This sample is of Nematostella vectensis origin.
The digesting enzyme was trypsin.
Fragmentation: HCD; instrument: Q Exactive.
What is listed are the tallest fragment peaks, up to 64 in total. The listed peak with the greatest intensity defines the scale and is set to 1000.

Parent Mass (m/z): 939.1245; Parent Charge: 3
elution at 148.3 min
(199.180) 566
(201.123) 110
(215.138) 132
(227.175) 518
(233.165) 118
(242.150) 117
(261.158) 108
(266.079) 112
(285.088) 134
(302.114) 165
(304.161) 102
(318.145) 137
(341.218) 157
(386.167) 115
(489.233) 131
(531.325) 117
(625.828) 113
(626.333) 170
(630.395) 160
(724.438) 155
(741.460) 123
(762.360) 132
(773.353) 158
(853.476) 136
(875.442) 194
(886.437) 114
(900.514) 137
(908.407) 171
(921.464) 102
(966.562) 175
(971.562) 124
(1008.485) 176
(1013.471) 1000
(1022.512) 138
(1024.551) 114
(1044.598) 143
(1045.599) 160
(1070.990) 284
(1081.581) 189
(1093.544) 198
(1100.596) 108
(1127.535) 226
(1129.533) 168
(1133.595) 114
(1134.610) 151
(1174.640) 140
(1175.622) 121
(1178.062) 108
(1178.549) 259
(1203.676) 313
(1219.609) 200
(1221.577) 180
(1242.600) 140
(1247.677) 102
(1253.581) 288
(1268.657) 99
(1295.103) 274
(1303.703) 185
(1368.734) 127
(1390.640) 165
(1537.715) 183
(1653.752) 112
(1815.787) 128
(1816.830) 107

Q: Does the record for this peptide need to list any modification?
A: Yes, the peptide is modified: carbamidomethylation on C14.

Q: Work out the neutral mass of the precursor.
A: The expression (m/z − 1.00728) × 3 evaluates to 2814.352 Da.

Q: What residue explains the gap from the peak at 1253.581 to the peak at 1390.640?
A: A gap of 137.059 fits histidine (H), residue mass 137.059.

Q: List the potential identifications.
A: {"LLFSTIDPIYDFHC[+57.0215]AFLSELEER": 0.99}

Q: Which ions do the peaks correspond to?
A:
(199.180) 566 a(2)
(201.123) 110 int. LS
(215.138) 132 int. TI
(227.175) 518 b(2)
(233.165) 118 int. LF-28
(242.150) 117 unassigned
(261.158) 108 int. LF
(266.079) 112 unassigned
(285.088) 134 unassigned
(302.114) 165 unassigned
(304.161) 102 y(2)
(318.145) 137 unassigned
(341.218) 157 unassigned
(386.167) 115 unassigned
(489.233) 131 int. DPIY
(531.325) 117 unassigned
(625.828) 113 unassigned
(626.333) 170 unassigned
(630.395) 160 unassigned
(724.438) 155 unassigned
(741.460) 123 unassigned
(762.360) 132 y(6)
(773.353) 158 unassigned
(853.476) 136 unassigned
(875.442) 194 y(7)
(886.437) 114 unassigned
(900.514) 137 unassigned
(908.407) 171 y(14)^2+
(921.464) 102 unassigned
(966.562) 175 unassigned
(971.562) 124 unassigned
(1008.485) 176 unassigned
(1013.471) 1000 y(16)^2+
(1022.512) 138 y(8)
(1024.551) 114 unassigned
(1044.598) 143 unassigned
(1045.599) 160 unassigned
(1070.990) 284 y(17)^2+
(1081.581) 189 unassigned
(1093.544) 198 y(9)
(1100.596) 108 unassigned
(1127.535) 226 y(18)^2+
(1129.533) 168 unassigned
(1133.595) 114 unassigned
(1134.610) 151 unassigned
(1174.640) 140 unassigned
(1175.622) 121 unassigned
(1178.062) 108 y(19)^2+
(1178.549) 259 unassigned
(1203.676) 313 unassigned
(1219.609) 200 unassigned
(1221.577) 180 y(20)^2+
(1242.600) 140 unassigned
(1247.677) 102 unassigned
(1253.581) 288 y(10)
(1268.657) 99 unassigned
(1295.103) 274 y(21)^2+
(1303.703) 185 unassigned
(1368.734) 127 unassigned
(1390.640) 165 y(11)
(1537.715) 183 y(12)
(1653.752) 112 unassigned
(1815.787) 128 y(14)
(1816.830) 107 unassigned

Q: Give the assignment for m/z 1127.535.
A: m/z 1127.535 is labelled y(18)^2+, which refers to the last 18 residues (IDPIYDFHCAFLSELEER), charge 2+.